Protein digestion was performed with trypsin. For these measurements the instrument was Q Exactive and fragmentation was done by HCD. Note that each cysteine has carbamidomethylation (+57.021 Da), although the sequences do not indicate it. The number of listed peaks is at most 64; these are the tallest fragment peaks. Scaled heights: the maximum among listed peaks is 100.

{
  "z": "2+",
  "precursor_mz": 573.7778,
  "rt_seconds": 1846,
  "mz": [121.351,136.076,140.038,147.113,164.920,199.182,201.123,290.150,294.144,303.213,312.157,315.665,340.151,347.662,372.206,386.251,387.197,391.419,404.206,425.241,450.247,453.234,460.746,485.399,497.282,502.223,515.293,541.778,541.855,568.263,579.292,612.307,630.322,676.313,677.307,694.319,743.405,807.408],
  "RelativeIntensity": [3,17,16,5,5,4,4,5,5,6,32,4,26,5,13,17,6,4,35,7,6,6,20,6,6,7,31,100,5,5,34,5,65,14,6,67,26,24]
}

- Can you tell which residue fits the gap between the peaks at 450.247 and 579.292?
  With a residue mass of 129.043, glutamate (E) matches the gap of 129.045.

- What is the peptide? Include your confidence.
  1) [Gln->pyro-Glu]-QDILDEM[Oxidation]RK 99%

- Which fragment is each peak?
  147.113 = y1; 303.213 = y2; 450.247 = y3; 579.292 = y4; 290.150 = y4^2; 694.319 = y5; 347.662 = y5^2; 807.408 = y6; 404.206 = y6^2; 460.746 = y7^2; 340.151 = b3; 453.234 = b4; 568.263 = b5; 386.251 = y3-64; 515.293 = y4-64; 630.322 = y5-64; 676.313 = y5-18; 315.665 = y5-64^2; 743.405 = y6-64; 372.206 = y6-64^2; 312.157 = a3; 425.241 = a4; 541.778 = precursor-64^2

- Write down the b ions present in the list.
  b3, b4 and b5.